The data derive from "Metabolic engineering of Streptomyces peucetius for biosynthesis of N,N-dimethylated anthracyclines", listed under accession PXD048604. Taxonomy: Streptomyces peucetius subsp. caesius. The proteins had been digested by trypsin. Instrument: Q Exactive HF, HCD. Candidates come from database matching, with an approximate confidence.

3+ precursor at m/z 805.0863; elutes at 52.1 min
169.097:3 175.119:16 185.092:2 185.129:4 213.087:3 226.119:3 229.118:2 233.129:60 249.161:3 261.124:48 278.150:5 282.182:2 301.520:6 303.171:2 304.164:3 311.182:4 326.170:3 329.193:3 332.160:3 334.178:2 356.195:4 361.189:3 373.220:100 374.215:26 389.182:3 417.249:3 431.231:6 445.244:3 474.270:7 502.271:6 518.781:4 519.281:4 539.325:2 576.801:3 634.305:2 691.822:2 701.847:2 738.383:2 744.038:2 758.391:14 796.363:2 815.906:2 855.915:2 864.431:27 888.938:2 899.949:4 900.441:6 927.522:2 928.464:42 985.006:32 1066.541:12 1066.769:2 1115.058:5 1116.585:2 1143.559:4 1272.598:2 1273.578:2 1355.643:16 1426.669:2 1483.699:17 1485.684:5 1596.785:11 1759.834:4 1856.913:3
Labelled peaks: y1 +R 175.119; y3 +PT 373.220; y12^2+ 701.847; y13^2+ +L 758.391; y14^2+ +D 815.906; y15^2+ +P 864.431; y16^2+ +A 899.949; y17^2+ +G 928.464; y18^2+ +L 985.006; y19^2+ +Y 1066.541; y20^2+ +P 1115.058; b2 +LA 185.129; b3 +P 282.182; b4 +Y 445.244; y3-NH3 356.195; y15-NH3^2+ 855.915; a4 417.249; int AP 169.097; int PD-CO 185.092; int PD 213.087; int GAP 226.119; int DL 229.118; int PY-CO 233.129; int PY 261.124; int PDL 326.170; int APY 332.160; int YLG 334.178; int PYLG 431.231
Call: LAPYLGAPDLLTAEQRESDPTR
P(correct): 0.99
Competing matches: -
PTMs: none
Molecular formula: C105H169N29O36
Calculated monoisotopic mass: 2412.2285 Da
Precursor mass error: +3.5 ppm
Explained intensity: 70%
Bonds covered: 11 of 21
Measured neutral mass: 2412.237 Da
Stretches of unproven order: L1-A2, L11-D19, P20-T21